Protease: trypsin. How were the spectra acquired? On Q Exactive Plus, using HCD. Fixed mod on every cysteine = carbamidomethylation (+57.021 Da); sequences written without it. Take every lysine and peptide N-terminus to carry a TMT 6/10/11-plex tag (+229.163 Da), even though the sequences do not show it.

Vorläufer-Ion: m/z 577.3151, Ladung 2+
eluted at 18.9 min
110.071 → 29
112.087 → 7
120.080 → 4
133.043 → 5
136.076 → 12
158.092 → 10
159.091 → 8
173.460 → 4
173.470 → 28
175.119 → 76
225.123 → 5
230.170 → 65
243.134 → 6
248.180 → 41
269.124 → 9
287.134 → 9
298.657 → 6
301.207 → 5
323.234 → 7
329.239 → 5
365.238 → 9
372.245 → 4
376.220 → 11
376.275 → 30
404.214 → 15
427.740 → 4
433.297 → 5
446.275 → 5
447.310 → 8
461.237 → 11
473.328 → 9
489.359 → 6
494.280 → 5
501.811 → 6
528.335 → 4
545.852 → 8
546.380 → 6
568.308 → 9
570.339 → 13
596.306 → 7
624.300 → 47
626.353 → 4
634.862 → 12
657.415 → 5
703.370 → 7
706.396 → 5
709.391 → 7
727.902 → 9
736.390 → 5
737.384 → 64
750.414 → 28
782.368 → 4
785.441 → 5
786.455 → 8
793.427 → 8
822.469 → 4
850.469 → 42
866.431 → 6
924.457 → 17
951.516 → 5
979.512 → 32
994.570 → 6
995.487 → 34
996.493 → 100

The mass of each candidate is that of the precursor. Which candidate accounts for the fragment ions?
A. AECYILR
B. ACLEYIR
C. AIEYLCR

Result: B, ACLEYIR. Count of matched b and y ions: 4 for A, 6 for B and 4 for C.

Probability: 95%
Ion assignments: 112.087 = R-NH3 immonium | 133.043 = C(cam) immonium | 136.076 = Y immonium | 158.092 = y1-NH3+ | 175.119 = y1+ | 230.170 = intact tag | 301.207 = b1+ | 461.237 = b2+ | 568.308 = p-H2O++ | 703.370 = b4+ | 866.431 = b5+ | 951.516 = a6+ | 979.512 = b6+